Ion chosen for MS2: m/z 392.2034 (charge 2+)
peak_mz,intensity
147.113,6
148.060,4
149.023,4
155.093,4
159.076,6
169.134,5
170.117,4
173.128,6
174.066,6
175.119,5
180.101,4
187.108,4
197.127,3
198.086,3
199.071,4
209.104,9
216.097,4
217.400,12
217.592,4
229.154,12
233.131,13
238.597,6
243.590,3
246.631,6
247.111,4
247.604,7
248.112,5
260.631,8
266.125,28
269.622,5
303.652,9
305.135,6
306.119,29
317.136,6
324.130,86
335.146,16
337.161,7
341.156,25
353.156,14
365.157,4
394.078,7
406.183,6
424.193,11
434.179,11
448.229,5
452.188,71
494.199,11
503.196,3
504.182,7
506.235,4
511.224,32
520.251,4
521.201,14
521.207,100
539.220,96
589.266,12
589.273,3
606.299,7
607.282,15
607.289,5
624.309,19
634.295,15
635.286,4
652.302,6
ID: DAHQSLL (confidence 0.75); something unlisted (confidence 0.25)
Annotated peaks: 159.076 -> a(2), 198.086 -> int. QS-H2O, 209.104 -> int. AH, 216.097 -> int. QS, 217.592 -> b(4)-H2O²⁺, 266.125 -> int. HQ, 306.119 -> b(3)-H2O, 324.130 -> b(3), 335.146 -> int. HQS-H2O, 337.161 -> int. AHQ, 353.156 -> int. HQS, 424.193 -> a(4), 434.179 -> b(4)-H2O, 452.188 -> b(4), 511.224 -> a(5), 521.207 -> b(5)-H2O, 539.220 -> b(5), 624.309 -> a(6), 634.295 -> b(6)-H2O, 635.286 -> b(6)-NH3, 652.302 -> b(6)

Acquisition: Source species: Homo sapiens. Conditions of this sample: material: cells; extract: streptavidin pull-down of biotinylated proteins. The protein sample was treated with trypsin for digestion. The instrument used was Q Exactive HF. Peaks come from MaxQuant's processed lists, in which most multiply charged fragments are given as 1+.